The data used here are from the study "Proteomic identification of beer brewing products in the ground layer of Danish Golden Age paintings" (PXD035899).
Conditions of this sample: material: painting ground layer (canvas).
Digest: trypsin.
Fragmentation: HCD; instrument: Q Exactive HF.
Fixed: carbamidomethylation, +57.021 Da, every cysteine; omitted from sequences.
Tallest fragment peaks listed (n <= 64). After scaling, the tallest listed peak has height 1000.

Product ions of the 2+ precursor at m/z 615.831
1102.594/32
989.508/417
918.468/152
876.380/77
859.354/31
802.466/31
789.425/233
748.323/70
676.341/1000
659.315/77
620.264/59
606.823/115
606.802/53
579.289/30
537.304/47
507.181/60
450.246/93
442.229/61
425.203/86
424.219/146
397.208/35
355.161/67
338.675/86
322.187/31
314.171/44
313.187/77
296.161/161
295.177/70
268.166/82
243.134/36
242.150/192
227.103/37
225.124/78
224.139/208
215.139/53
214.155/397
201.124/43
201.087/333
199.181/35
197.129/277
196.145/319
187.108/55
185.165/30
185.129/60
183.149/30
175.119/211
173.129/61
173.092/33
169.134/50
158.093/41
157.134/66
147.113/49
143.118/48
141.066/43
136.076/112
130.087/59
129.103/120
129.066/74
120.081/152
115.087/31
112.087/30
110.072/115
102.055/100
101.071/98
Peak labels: 175.119 (y1+), 322.187 (y2+), 450.246 (y3+), 579.289 (y4+), 676.341 (y5+), 338.675 (y5++), 789.425 (y6+), 918.468 (y7+), 989.508 (y8+), 1102.594 (y9+), 242.150 (b2+), 313.187 (b3+), 442.229 (b4+), 158.093 (y1-NH3+), 659.315 (y5-NH3+), 224.139 (b2-H2O+), 225.124 (b2-NH3+), 295.177 (b3-H2O+), 296.161 (b3-NH3+), 424.219 (b4-H2O+), 425.203 (b4-NH3+), 537.304 (b5-H2O+), 101.071 (a1+), 214.155 (a2+), 606.823 (parent-H2O++), 157.134 (internal LA-CO), 173.092 (internal AQ[+0.9840]-CO), 185.129 (internal LA), 201.087 (internal AQ[+0.9840]), 215.139 (internal Q[+0.9840]I-CO), 227.103 (internal PE), 243.134 (internal Q[+0.9840]I), 314.171 (internal LAQ[+0.9840]), 355.161 (internal PEQ), 102.055 (imm. E), 112.087 (imm. R-NH3), 120.081 (imm. F)
Likeliest peptide: QLAQ[+0.9840]IPEQFR
P(correct): 0.99
Mods: deamidation on Q4; Matched intensity: 72%; Cleavages seen: 9 of 9; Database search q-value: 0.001; Measured neutral mass: 1229.647 Da